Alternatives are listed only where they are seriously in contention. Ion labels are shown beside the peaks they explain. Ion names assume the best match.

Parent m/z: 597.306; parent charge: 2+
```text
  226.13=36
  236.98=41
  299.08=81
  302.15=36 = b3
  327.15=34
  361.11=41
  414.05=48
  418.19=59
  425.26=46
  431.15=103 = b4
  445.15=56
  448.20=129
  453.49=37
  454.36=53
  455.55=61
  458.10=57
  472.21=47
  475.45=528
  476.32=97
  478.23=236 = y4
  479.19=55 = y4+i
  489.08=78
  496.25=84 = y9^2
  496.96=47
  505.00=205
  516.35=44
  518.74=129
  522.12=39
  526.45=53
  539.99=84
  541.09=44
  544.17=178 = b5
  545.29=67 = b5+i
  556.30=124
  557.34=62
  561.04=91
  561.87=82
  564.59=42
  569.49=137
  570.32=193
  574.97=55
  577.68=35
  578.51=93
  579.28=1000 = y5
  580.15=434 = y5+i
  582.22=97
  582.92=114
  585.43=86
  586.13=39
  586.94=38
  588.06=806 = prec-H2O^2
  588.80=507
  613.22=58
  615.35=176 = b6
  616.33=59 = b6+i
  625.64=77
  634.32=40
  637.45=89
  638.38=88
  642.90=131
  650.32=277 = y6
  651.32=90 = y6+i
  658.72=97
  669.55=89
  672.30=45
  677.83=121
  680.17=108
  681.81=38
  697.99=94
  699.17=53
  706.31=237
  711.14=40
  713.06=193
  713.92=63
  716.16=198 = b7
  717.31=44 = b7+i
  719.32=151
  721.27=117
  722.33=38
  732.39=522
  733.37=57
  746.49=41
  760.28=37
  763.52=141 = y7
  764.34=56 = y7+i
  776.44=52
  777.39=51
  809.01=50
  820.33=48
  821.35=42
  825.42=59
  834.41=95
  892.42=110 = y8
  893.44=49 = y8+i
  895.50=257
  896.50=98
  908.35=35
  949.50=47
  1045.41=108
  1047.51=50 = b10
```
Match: SDVELATPYAK
Match confidence: 99%
Modifications: none; Chemical formula: C53H84N12O19; Share of listed intensity explained: 36%; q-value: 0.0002; Taxon: Chlamydomonas reinhardtii; Residues the ladder does not order: S1-D2, P8-A10

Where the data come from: The sample was prepared from Chlamydomonas reinhardtii. Native lysis (liquid N2 grinding, freeze-thaw, NP40 buffer, sonication) or CelLytic PN nuclear extraction; SEC (BioSep-SEC-s4000) or mixed-bed ion exchange (PolyWAX-PolyWAX-PolyCAT); trypsin digestion (SP3 or in solution); C18 desalting; 75 min topspeed CID LC-MS/MS on Orbitrap Fusion or Fusion Lumos. Enzyme used for proteolysis: trypsin. Low-resolution MS/MS; allow 0.5 m/z on fragment masses.